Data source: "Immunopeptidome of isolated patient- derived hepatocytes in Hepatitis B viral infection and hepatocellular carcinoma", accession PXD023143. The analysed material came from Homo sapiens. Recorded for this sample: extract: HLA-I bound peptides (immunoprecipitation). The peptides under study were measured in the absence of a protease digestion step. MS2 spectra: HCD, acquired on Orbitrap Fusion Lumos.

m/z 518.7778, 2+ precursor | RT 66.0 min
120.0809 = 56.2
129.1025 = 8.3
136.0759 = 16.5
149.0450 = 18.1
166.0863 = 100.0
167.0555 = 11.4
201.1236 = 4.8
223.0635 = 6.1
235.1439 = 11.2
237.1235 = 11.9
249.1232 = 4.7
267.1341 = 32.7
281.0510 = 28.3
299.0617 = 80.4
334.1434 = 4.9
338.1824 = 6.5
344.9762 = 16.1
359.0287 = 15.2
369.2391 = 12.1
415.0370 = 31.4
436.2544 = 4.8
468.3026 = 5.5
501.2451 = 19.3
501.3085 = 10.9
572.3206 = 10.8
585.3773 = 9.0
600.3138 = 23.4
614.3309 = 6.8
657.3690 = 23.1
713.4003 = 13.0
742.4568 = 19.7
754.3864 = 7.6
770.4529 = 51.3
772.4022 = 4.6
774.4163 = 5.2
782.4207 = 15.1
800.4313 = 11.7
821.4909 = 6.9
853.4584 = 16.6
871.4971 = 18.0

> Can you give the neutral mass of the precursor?
Result 1035.541 Da; calc: (m/z − 1.00728) × 2.

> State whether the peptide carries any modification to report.
None to report.

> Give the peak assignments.
- y1+, 166.0863
- y2+, 237.1235
- y7+, 774.4163
- b4+, 501.2451
- b5+, 600.3138
- b6+, 713.4003
- b7+, 800.4313
- b7-H2O+, 782.4207
- b8-H2O+, 853.4584
- a2+, 235.1439
- a5+, 572.3206
- int. THV, 338.1824
- immonium F, 120.0809
- immonium Y, 136.0759

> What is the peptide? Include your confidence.
VYTHVLSAF - secure
Likely co-fragmented peptide: SQARTLITF, 2+, precursor 518.79. Ions: y2+ 267.1341, b6+ 657.3690, b7+ 770.4529, y7+ 821.4909, b8+ 871.4971